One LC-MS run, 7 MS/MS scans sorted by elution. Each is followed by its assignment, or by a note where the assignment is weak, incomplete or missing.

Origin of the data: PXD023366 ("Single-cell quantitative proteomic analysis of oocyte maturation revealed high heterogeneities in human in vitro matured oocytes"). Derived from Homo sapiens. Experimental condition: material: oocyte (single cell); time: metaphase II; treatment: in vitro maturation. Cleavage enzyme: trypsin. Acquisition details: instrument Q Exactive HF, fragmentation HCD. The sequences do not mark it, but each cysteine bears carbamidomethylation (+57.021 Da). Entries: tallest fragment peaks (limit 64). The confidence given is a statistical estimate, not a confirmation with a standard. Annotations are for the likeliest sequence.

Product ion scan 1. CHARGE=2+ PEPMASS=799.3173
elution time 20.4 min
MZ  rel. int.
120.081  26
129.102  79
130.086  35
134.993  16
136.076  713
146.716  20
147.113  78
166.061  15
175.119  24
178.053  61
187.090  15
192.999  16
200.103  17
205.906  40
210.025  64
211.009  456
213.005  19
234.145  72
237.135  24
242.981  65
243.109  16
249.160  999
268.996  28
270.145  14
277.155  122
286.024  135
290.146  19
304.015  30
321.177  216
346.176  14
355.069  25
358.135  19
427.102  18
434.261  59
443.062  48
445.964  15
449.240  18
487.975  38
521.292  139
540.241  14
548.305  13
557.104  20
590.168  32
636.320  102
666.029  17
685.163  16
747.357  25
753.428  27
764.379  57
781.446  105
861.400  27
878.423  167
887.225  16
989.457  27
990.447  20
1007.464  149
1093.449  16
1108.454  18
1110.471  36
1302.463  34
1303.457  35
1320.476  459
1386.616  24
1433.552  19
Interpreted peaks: nothing assigned
What it could be: no confident match

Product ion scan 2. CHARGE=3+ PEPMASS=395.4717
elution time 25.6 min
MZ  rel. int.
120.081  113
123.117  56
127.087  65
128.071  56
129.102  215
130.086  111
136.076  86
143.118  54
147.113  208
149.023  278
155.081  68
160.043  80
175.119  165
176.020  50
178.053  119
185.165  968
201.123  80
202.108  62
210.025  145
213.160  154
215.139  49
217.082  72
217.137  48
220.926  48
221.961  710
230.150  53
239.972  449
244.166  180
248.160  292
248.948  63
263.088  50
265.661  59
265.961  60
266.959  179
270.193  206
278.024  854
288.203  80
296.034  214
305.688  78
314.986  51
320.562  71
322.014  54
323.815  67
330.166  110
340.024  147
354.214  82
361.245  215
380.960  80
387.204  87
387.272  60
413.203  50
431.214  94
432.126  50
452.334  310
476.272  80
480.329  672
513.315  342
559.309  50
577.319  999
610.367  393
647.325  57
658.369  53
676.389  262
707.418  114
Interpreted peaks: nothing assigned
What it could be: none found

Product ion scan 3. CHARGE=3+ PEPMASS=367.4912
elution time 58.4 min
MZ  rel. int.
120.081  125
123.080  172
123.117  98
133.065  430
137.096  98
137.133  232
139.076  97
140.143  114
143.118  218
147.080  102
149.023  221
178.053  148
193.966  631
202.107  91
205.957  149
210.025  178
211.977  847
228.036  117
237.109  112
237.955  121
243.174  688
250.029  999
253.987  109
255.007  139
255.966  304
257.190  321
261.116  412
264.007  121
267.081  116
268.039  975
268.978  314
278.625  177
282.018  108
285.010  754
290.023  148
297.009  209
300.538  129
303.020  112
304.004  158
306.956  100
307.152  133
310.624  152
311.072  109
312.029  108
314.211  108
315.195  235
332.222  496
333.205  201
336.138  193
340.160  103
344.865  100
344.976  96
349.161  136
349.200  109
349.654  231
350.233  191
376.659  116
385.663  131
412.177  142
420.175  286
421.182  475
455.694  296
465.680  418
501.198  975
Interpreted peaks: nothing assigned
What it could be: unassigned

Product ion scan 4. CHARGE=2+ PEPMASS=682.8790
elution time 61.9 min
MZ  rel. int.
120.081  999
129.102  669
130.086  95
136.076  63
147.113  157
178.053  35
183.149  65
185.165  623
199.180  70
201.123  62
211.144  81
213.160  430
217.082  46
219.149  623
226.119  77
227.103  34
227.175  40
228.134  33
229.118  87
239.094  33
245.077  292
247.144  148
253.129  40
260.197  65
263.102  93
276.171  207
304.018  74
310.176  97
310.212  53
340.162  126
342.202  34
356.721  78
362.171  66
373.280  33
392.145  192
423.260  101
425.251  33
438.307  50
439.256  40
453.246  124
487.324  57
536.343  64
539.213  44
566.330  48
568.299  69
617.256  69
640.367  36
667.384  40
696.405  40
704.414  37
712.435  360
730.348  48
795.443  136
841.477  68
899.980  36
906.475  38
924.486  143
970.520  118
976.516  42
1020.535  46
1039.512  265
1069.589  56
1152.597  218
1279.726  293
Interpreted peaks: nothing assigned
What it could be: no peptide assigned
Part of the spectrum fits: VFDEFKPLVEEPQNLIK (3+), giving y1 147.11, b2 247.14, y2 260.20, b3 362.17, y3 373.28, y4 487.32, y6 712.44, y7 841.48, y8 970.52, b8 976.52, y9 1069.59, y11 1279.73

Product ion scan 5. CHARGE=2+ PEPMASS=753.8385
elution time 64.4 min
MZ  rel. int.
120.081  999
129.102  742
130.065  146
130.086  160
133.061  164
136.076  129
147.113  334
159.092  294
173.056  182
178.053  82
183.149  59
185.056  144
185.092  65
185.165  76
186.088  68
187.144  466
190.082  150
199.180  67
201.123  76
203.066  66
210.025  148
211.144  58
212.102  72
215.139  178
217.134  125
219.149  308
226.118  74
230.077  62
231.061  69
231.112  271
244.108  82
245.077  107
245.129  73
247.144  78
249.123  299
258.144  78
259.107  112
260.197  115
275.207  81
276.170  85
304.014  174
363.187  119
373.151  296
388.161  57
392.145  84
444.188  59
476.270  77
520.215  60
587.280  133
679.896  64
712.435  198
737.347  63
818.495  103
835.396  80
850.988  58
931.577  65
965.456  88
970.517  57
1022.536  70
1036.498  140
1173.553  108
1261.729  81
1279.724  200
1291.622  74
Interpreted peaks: nothing assigned
What it could be: no confident match

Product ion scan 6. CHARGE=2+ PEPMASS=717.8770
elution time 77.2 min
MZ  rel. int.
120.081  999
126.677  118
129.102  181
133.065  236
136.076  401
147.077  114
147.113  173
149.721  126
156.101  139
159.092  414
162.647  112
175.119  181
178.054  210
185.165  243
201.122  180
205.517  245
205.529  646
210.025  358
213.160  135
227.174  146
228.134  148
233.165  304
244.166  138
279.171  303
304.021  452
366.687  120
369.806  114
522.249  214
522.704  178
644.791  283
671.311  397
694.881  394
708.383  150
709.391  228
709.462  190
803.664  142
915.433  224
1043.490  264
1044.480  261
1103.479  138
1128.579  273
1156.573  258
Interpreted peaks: nothing assigned
What it could be: not identified

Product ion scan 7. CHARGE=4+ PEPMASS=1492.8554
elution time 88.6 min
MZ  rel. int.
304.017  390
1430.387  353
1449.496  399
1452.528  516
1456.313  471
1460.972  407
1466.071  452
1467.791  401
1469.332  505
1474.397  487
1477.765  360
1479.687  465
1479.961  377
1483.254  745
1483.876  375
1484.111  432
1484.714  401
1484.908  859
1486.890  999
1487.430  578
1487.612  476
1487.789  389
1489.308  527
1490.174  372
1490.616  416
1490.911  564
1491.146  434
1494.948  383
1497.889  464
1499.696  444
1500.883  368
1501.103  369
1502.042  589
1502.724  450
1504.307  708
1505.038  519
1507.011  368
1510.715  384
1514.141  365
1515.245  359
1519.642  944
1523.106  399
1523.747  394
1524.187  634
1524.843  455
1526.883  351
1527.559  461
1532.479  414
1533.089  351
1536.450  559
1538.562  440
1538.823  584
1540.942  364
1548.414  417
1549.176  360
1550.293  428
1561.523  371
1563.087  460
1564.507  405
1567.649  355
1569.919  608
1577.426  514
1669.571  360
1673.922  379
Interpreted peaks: nothing assigned
What it could be: no peptide assigned